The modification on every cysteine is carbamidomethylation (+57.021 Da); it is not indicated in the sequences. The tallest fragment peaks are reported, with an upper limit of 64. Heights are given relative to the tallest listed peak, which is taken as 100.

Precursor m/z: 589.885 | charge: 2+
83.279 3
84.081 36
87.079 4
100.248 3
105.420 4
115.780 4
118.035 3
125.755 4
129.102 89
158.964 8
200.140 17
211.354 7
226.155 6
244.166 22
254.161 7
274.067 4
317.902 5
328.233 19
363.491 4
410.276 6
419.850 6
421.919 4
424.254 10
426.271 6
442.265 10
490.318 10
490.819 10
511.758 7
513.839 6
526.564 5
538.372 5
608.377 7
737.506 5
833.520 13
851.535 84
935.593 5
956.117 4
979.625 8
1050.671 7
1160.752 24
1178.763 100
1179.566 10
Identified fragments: y2 at 244.166, y4 at 442.265, y8 at 851.535, y8++ at 426.271, y9 at 979.625, y9++ at 490.318, y10 at 1050.671, b2 at 200.140, b3 at 328.233, b5 at 538.372, b7 at 737.506, y1-H2O at 129.102, y2-H2O at 226.155, y4-H2O at 424.254, y8-H2O at 833.520, prec at 1178.763, int AKPI at 410.276, int PIAKPT at 608.377, imm K-NH3 at 84.081, y9++ isotope at 490.819
Proposed peptide: KAKPIAKPTPK 99%
Chemical formula: C55H99N15O13; Intensity explained: 78%; Protein: Putative cytochrome b/b6 (petB, A0A2K5AP22); Residues: 454-464

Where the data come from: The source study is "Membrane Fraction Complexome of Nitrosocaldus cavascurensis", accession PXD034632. Sample from Candidatus Nitrosocaldus cavascurensis. Sample details: material: cell membrane fraction; medium: freshwater medium with 1 mM ammonium chloride and 1 mM pyruvate; setting: bioreactor batch culture at 68 °C, pH 7.0; extract: n-dodecyl-beta-D-maltoside solubilized membrane proteins, blue-native PAGE gel bands. Protein cleavage by trypsin. MS/MS acquired on Q Exactive HF. Fragment peaks have been charge-reduced to 1+ wherever their charge could be determined.